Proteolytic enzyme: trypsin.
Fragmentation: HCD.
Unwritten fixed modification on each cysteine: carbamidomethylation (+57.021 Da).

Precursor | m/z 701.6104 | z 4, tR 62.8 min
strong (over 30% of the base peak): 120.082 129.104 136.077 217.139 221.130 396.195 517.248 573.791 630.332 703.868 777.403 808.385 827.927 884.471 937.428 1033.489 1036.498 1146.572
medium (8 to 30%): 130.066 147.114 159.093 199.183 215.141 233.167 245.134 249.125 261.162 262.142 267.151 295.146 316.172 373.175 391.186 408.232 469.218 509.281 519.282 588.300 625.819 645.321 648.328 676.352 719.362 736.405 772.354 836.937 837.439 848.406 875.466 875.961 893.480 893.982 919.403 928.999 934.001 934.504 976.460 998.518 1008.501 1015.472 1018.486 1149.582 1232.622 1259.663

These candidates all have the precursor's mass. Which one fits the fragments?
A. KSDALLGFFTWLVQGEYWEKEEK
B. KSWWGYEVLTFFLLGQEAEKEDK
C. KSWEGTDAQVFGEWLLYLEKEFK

B, sequence KSWWGYEVLTFFLLGQEAEKEDK.

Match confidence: 0.99
Peak labels:
b(7) 937.428
y(9) 1033.489
y(14) 2+ 827.927
b(8) 1036.498
y(12) 2+ 703.868
y(13) 2+ 777.403
imm F 120.082
y(10) 2+ 573.791
y(11) 2+ 630.332
y(10) 1146.572
y(9) 2+ 517.248
imm Y 136.077
y(15) 2+ 884.471
y(1)-H2O 129.104
b(6) 808.385
int. TF-CO 221.130
int. TFF 396.195
b(5) 645.321
y(2) 262.142
y(6) 719.362
int. TF 249.125
y(4) 519.282
y(7) 848.406
int. FF 295.146
int. FL 261.162
b(9) 1149.582
int. FL-CO 233.167
y(11) 1259.663
y(16) 2+ iso1 934.504
imm W 159.093
int. FFL 408.232
int. FF-CO 267.151
int. LTFF 509.281
y(16) 2+ 934.001
y(15)-NH3 2+ 875.961
b(8)-H2O 1018.486
y(3) 391.186
y(1) 147.114
b(10)-H2O 1232.622
y(3)-H2O 373.175
y(15)-H2O 2+ 875.466
y(8) 976.460
y(5) 648.328
b(4) 588.300
a(8) 1008.501
y(17) 2+ 998.518
int. LT 215.141
b(10) 2+ 625.819
y(9)-H2O 1015.472
b(7) 2+ 469.218